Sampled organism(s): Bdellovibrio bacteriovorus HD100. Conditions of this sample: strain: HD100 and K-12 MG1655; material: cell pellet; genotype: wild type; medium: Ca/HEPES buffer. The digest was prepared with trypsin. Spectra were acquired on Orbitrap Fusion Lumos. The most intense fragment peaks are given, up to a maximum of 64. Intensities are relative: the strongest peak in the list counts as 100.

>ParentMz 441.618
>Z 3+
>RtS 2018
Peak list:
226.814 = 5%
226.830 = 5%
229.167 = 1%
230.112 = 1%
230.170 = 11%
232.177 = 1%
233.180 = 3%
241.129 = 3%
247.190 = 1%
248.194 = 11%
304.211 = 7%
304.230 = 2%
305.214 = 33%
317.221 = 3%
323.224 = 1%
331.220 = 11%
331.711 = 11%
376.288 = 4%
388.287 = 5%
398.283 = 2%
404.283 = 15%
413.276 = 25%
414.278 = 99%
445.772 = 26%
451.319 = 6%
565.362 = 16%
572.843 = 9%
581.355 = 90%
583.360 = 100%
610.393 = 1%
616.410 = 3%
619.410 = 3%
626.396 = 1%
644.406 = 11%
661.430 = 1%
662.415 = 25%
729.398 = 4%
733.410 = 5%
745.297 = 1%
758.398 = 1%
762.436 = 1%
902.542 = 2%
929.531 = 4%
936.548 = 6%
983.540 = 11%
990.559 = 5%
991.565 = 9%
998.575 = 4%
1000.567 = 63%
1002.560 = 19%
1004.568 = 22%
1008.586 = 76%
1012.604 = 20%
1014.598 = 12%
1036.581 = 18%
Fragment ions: 451.319 [y1 +K[TMTpro]] | 565.362 [y3 +GG] | 662.415 [y4 +P] | 331.711 [y4²⁺] | 404.283 [b1 +[TMTpro]-V] | 661.430 [b3 +TR] | 331.220 [b3²⁺] | 902.542 [y6-NH3] | 644.406 [b3-NH3] | 376.288 [a1] | 305.214 [tag ion]
Interpretation: [TMTpro]-VTRPGGK[TMTpro], probability 0.90
PTMs: a TMTpro tag on the N-terminus and a TMTpro tag on K7 | Chemical formula: C46[13C]14H105N13[15N]4O15 | Explained intensity: 16% | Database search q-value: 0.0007 | Taxon: Bdellovibrio bacteriovorus | Measured neutral mass: 1321.832 Da | Order taken from the database: T2-R3